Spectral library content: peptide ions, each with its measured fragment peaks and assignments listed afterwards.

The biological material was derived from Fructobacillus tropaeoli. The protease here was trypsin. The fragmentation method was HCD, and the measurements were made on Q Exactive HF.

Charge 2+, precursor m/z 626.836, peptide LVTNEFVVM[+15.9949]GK
86.097(999) <L/I immonium>; 185.165(771) <a2>;
72.081(590) <V immonium>; 213.159(261) <b2>;
70.066(222); 351.168(179) <y3>;
450.238(172) <y4>; 303.738(165);
216.098(127) <int. TN>; 136.076(122);
74.061(108) <T immonium>; 204.134(84) <y2>;
200.139(78); 549.303(78) <y5>;
147.112(76) <y1>; 84.081(72) <K-NH3 immonium>;
386.240(71) <y4-CH4SO>; 696.372(68) <y6>;
345.139(66) <int. TNE>; 129.102(63) <y1-H2O>;
287.170(58) <y3-CH4SO>; 84.045(56) <E-H2O immonium>;
201.123(51) <int. VT>; 87.055(50) <N immonium>;
173.128(50) <int. VT-CO>; 143.117(49);
187.107(48) <y2-NH3>; 56.050(44);
632.381(44); 72.077(44);
187.143(44); 246.155(43);
423.186(43); 353.180(42);
714.144(42); 120.081(39) <F immonium>;
110.071(39); 197.128(38);
198.086(38) <int. TN-H2O>; 199.071(37);
207.112(35); 169.133(34);
414.195(34); 513.268(34);
492.208(33) <int. TNEF>; 240.096(32);
274.102(32); 485.304(32) <y5-CH4SO>;
466.198(31); 447.189(31);
226.084(31) <int. NE-H2O>; 314.208(30) <b3>;
244.092(30) <int. NE>; 129.066(30);
556.240(28); 371.192(27);
328.115(27); 391.162(27) <int. NEF>;
185.092(27); 130.086(27) <y1-NH3>;
1235.347(26); 102.055(26) <E immonium>;
339.174(26); 215.138(25)
Certainty: near certain

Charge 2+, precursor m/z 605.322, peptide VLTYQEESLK
185.165(999) <a2>; 72.081(993) <V immonium>;
86.097(917) <L/I immonium>; 213.160(498) <b2>;
212.659(262); 237.123(212) <int. TY-CO>;
261.090(183); 147.113(144) <y1>;
360.157(115); 314.207(89) <b3>;
246.144(89); 84.045(84) <E-H2O immonium>;
347.230(83) <y3>; 136.076(80) <Y immonium>;
74.061(75) <T immonium>; 733.369(74) <y6>;
84.081(69) <K-NH3 immonium>; 476.270(65) <y4>;
101.071(64) <Q immonium>; 55.055(61);
296.196(59) <b3-H2O>; 129.102(58) <y1-H2O>;
716.346(52) <y6-NH3>; 70.066(51);
215.139(49) <int. LT>; 133.060(48);
342.147(45); 303.752(43);
292.128(43) <int. YQ>; 130.086(42) <y1-NH3>;
262.086(41); 72.086(40);
265.118(38) <int. TY>; 233.095(35);
303.711(34); 260.195(34) <y2>;
314.153(33); 56.050(33);
229.117(31); 170.093(31);
181.061(31); 187.143(28) <int. LT-CO>;
587.300(26) <y5-H2O>; 258.109(25) <int. QE>;
243.080(25); 120.081(24);
393.172(24); 247.108(23) <int. TY-H2O>;
212.635(22); 458.259(22) <y4-H2O>;
550.208(22); 431.266(22);
376.146(21); 551.230(20);
102.056(20) <E immonium>; 1016.224(20);
337.259(19); 185.181(18);
333.748(17); 58.404(17);
228.135(17); 211.835(16);
74.906(15); 55.984(14)
Certainty: near certain

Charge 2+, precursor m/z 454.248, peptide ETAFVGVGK
120.081(999) <F immonium>; 360.224(495) <y4>;
204.134(394) <y2>; 86.097(308);
459.292(271) <y5>; 129.102(243) <y1-H2O>;
72.081(198) <V immonium>; 130.086(186) <y1-NH3>;
140.070(168); 185.092(152);
147.112(151) <y1>; 84.081(139) <K-NH3 immonium>;
74.061(132) <T immonium>; 203.103(125) <a2>;
70.066(123); 606.356(119) <y6>;
84.045(115) <E-H2O immonium>; 191.118(105) <int. AF-CO>;
186.124(102) <y2-H2O>; 213.087(102) <b2-H2O>;
403.195(98); 88.040(78);
219.148(75) <int. FV-CO>; 102.055(69) <a1>;
431.193(69) <b4-H2O>; 303.203(68) <y3>;
133.061(64); 219.113(62) <int. AF>;
175.106(60); 158.081(58);
238.118(57); 677.399(55) <y7>;
266.114(51); 303.750(50);
136.076(48); 195.077(47);
157.097(43) <int. VG>; 56.050(41);
247.143(38) <int. FV>; 231.098(38) <b2>;
233.132(37); 304.166(34) <int. FVG>;
284.124(32) <b3-H2O>; 187.144(32);
375.201(30) <int. AFVG>; 167.081(30);
234.144(29); 244.130(28);
187.108(27) <y2-NH3>; 145.097(27) <int. TA-CO>;
199.072(26); 244.093(25);
591.354(25); 704.442(25);
120.091(24); 101.108(24) <K immonium>;
325.188(24); 357.214(24);
169.134(24); 70.030(22);
380.209(22); 173.092(22) <int. TA>;
446.278(21); 110.072(21)
Certainty: near certain